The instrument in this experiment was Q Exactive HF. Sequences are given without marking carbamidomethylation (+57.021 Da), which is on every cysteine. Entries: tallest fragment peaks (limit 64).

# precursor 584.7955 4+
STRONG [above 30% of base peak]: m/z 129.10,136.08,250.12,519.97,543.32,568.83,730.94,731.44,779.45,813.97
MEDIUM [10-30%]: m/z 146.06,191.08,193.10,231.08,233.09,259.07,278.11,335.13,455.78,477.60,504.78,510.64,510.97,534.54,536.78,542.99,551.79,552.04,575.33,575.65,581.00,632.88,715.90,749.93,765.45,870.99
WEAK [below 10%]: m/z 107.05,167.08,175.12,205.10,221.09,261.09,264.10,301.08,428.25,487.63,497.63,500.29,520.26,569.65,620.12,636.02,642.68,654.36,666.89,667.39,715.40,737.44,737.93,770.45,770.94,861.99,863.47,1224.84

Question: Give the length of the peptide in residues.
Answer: Peptide length = 20 residues.

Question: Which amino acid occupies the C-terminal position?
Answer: Lysine (K).

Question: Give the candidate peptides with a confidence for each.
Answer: NYGYNPS(ph)PVKPEGLRRPPSK - 0.99

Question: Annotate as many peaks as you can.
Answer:
129.10  y1-H2O
136.08  imm(Y)
193.10  internal YG-CO
221.09  internal YG
250.12  a2
261.09  b2-NH3
278.11  b2
335.13  b3
428.25  y4
455.78  y8++
487.63  y13+++
568.83  y10++
575.65  y15+++
632.88  y11++
730.94  y13++
731.44  y13++ 13C
765.45  y14-H3PO4++
813.97  y15-H3PO4++

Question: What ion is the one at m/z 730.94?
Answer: That's y13++ at m/z 730.94, in other words the last 13 residues (PVKPEGLRRPPSK), charge 2+.

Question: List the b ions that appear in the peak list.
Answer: b2 and b3.

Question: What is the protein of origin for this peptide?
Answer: Histone-lysine N-methyltransferase SETDB1 (SETDB1, Q15047), residues 1060 to 1079.

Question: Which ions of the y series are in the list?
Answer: y4, y8, y10, y11, y13 and y15.